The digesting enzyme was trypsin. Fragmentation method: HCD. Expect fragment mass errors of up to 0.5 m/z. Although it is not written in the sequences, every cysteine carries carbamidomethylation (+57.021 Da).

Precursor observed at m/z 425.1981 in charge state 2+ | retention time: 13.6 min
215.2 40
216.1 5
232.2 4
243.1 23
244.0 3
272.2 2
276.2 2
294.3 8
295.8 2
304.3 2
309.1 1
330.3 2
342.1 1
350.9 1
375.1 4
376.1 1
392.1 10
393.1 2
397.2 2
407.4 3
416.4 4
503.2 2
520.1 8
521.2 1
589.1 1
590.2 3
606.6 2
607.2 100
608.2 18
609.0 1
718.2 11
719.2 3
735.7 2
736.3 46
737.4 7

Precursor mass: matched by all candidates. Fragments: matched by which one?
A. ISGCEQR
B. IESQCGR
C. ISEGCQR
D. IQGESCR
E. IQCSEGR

B.

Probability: 99%
Fragment ions: 215.2: a2; 232.2: y2; 243.1: b2; 375.1: y3-NH3; 376.1: y3-NH3 isotope; 392.1: y3; 393.1: y3 isotope; 416.4: prec-H2O 2+; 503.2: y4-NH3; 520.1: y4; 521.2: y4 isotope; 607.2: y5; 608.2: y5 isotope; 718.2: y6-H2O; 736.3: y6; 737.4: y6 isotope